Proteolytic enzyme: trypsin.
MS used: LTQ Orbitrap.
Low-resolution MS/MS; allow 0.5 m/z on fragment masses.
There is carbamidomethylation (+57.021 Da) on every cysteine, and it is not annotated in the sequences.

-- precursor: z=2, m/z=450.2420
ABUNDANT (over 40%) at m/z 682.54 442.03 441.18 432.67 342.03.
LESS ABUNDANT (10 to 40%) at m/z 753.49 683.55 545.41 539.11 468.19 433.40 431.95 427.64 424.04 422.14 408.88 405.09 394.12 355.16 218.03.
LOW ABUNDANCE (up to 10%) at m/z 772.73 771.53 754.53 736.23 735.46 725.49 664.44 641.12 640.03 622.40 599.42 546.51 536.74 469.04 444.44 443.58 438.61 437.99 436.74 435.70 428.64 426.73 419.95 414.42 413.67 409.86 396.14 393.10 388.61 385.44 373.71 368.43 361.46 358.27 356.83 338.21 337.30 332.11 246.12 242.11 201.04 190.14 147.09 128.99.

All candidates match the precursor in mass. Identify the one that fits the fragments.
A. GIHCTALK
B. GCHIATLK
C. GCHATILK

B. Tally of matched b and y ions: 6 for A, 13 for B and 10 for C.

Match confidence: 99%
Peaks accounted for: 147.09 y1, 361.46 y3, 432.67 y4, 545.41 y5, 682.54 y6, 342.03 y6^2, 422.14 y7^2, 218.03 b2, 355.16 b3, 468.19 b4, 539.11 b5, 753.49 b7, 664.44 y6-H2O, 337.30 b3-H2O, 622.40 b6-H2O, 735.46 b7-H2O, 190.14 a2, 441.18 prec-H2O^2, 469.04 b4 M+1, 546.51 y5 M+1, 683.55 y6 M+1, 754.53 b7 M+1